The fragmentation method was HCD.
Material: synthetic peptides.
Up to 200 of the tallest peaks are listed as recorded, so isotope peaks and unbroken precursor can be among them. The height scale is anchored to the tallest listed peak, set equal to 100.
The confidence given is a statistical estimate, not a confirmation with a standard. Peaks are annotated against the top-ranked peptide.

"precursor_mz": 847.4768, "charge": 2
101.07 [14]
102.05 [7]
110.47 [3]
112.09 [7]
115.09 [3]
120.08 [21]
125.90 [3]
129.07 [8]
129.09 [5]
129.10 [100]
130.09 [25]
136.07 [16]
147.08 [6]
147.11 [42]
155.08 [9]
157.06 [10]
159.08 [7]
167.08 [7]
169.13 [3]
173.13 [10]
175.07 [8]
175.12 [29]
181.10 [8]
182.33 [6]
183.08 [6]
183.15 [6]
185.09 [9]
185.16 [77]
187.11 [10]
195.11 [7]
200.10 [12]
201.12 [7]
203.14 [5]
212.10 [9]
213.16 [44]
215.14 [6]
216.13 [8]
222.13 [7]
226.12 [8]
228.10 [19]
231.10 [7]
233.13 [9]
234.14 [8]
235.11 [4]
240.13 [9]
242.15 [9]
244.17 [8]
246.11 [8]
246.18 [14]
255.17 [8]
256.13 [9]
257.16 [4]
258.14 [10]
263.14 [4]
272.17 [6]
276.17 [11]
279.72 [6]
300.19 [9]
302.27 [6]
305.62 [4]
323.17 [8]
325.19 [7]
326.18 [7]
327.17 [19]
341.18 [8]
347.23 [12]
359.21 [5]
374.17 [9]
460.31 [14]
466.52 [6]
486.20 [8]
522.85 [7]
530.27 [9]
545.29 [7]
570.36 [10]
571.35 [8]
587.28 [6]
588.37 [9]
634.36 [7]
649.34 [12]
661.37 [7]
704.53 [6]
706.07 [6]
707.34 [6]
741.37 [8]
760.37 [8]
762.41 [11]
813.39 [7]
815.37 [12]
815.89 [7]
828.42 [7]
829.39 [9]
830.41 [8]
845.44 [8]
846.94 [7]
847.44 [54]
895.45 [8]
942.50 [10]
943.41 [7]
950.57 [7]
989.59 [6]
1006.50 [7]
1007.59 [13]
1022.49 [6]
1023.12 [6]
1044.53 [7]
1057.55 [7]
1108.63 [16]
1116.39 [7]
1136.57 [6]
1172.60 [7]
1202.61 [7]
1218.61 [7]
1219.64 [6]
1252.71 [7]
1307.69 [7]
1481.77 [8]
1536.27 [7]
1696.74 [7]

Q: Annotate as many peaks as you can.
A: 147.11 [y1+], 246.18 [y2+], 347.23 [y3+], 460.31 [y4+], 588.37 [y5+], 950.57 [y8+], 1007.59 [y9+], 1108.63 [y10+], 1481.77 [y14+], 213.16 [b2+], 300.19 [b3+], 129.10 [y1-H2O+], 130.09 [y1-NH3+], 570.36 [y5-H2O+], 571.35 [y5-NH3+], 989.59 [y9-H2O+], 545.29 [b11-NH3++], 185.16 [a2+], 228.10 [SSA-H2O internal], 246.11 [SSA internal], 374.17 [SSAQ internal], 101.07 [imm Q], 120.08 [imm F]

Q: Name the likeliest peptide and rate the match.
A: IVSSAQTGSFKQLTVK
ID confidence: very strong
Next best: nothing close

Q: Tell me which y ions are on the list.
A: y1, y2, y3, y4, y5, y8, y9, y10 and y14.